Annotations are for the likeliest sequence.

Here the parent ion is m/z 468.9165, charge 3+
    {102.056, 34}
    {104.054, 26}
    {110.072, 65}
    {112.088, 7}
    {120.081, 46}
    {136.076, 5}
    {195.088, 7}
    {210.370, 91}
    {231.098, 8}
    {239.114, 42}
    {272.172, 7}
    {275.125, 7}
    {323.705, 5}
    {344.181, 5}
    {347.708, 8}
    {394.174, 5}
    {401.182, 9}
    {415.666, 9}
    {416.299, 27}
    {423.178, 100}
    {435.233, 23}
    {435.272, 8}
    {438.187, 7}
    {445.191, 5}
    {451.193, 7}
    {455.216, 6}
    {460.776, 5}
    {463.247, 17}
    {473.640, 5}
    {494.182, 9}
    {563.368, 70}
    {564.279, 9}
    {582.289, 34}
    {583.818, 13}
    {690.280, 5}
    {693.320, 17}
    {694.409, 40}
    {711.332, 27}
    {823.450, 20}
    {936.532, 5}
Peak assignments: 102.056 Imm-E | 104.054 Imm-M | 110.072 Imm-H | 112.088 Imm-R-NH3 | 120.081 Imm-F | 231.098 int. TE | 239.114 b2 | 344.181 int. TEI | 347.708 y5(2+) | 416.299 y3 | 435.233 y10(3+) | 451.193 b4-H2O | 563.368 y4 | 564.279 b5-H2O | 582.289 b5 | 583.818 y9(2+) | 693.320 b6-H2O | 694.409 y5 | 711.332 b6 | 823.450 y6 | 936.532 y7
Assignment: THTEIEMFLRK
Confidence in the match: secure, 99%
Molecular formula: C62H101N17O18S | Error: +3.2 ppm | Share of listed intensity explained: 63% | Bonds covered: 7 of 10 | Observed mass: 1403.728 Da | Order not fixed by the main ion series: T3-E4, L9-K11

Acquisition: The sample derives from Homo sapiens. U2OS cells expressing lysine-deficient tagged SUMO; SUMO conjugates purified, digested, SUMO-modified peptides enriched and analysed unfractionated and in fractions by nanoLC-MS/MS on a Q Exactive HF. Conditions of this sample: strain: U2OS; material: cells; method: Q Exactive HF; fraction: F5. Enzyme: trypsin. Fragmentation = HCD.